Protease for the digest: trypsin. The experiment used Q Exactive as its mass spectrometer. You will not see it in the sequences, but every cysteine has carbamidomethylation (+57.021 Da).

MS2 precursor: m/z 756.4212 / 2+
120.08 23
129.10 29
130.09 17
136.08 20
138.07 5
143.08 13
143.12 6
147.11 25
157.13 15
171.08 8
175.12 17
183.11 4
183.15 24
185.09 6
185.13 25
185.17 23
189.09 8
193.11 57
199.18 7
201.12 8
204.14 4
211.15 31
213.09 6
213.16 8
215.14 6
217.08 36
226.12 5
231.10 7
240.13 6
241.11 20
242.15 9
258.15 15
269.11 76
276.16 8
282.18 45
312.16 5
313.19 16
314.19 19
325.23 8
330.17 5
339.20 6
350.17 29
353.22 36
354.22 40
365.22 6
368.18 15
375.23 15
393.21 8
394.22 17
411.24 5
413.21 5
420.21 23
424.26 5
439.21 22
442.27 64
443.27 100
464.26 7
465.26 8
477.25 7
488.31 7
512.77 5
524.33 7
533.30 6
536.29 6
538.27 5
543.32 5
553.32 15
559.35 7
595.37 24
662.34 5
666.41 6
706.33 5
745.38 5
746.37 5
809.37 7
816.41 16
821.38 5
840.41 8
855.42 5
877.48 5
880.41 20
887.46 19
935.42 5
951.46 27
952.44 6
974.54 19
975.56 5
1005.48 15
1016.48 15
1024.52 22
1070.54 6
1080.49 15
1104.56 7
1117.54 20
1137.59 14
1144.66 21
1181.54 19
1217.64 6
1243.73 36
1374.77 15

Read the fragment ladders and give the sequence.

Converting the precursor at m/z 756.4212 (2+) to neutral mass gives 1510.828 Da.

y ladder as read from the C-terminus, with water plus a proton (19.018) as the base:
y1 147.11: +128.09 = K
y2 276.16: +129.05 = E
y3 375.23: +99.07 = V
y4 488.31: +113.08 = L/I
y5 559.35: +71.04 = A
y ion 974.54: +415.19 = an open gap
y ion 1144.66: +170.12 = a mass that would fit A + V, or G + L/I
y ion 1243.73: +99.07 = V
y ion 1374.77: +131.04 = M
Intact peptide (MH+) less the final y ion: 137.07 = H

b ions in order from the N-terminus, measured from a proton (1.007):
b2 269.11: +268.10 = a mass that would fit H + M
b3 368.18: +99.07 = V
b4 439.21: +71.03 = A
b5 538.27: +99.06 = V
b ion 840.41: +302.14 = an open gap
b ion 1024.52: +184.11 = a mass that would fit A + L/I
b ion 1137.59: +113.07 = L/I
Delta (MH+ - H2O - last b): 356.23 = an open gap

The complement of y 559.35 lies 113.08 from b 840.41: L/I

These singly charged ions give only part of the sequence: HMVAV[302.14]LALVEK. I and L are not distinguished.

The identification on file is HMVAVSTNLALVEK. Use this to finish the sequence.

The gap of 302.14 is STN, calculated 302.123.
Peptide mass: 1510.818 Da (calculated).

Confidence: high, 99%
Interpreted peaks: 269.11 b2; 1243.73 y12; 129.10 y1-H2O; 350.17 b3-H2O; 147.11 y1; 1024.52 b10; 439.21 b4; 1144.66 y11; 241.11 a2; 974.54 y9; 130.09 y1-NH3; 368.18 b3; 375.23 y3; 258.15 y2-H2O; 1374.77 y13; 1137.59 b11; 840.41 b8; 276.16 y2; 559.35 y5; 477.25 b9(2+); 488.31 y4; 538.27 b5; 512.77 b10(2+)